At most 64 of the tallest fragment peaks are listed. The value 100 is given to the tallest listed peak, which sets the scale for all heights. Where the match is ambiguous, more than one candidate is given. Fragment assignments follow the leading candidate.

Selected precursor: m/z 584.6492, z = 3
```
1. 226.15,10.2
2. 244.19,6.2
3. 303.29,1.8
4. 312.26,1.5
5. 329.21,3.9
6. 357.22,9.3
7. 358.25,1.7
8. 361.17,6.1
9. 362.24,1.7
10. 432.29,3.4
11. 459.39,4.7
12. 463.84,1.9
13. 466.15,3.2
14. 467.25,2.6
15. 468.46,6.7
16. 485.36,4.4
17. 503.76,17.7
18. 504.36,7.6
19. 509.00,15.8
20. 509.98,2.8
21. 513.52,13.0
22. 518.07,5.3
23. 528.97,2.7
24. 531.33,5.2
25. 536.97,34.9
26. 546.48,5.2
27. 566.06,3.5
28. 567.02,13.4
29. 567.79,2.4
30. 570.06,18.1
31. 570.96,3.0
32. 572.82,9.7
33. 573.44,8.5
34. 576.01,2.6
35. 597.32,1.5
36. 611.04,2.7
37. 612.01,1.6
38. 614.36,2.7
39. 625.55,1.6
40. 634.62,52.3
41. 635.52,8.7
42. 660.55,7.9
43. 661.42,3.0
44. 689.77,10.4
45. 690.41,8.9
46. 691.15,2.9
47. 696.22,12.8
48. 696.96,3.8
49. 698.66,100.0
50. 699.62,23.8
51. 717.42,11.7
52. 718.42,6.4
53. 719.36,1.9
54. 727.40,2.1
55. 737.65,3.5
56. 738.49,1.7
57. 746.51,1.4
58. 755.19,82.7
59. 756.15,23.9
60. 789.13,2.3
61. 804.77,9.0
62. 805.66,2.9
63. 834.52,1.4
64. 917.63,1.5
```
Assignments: 432.29: y3, 513.52: y8^2+, 570.06: y9^2+, 634.62: y10^2+, 698.66: y11^2+, 755.19: y12^2+, 503.76: y12^3+, 804.77: y13^2+, 536.97: y13^3+, 244.19: b3, 357.22: b4, 614.36: b6, 727.40: b7, 690.41: y5-H2O, 226.15: b3-H2O, 358.25: b4 iso1
Potential peptides:
#1 GSVLQEIPYGYLEKR	secure
Mods: none
Mass error: +0.2 ppm
Cleavages seen: 7 of 14
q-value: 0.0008
Protein's organism: Chlamydomonas reinhardtii
Order not fixed by the main ion series: G1-S2, P8-L12, E13-R15

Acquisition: The origin of the sample is Chlamydomonas reinhardtii. Digest: trypsin. Fragments were measured at unit resolution, so match them within 0.5 m/z.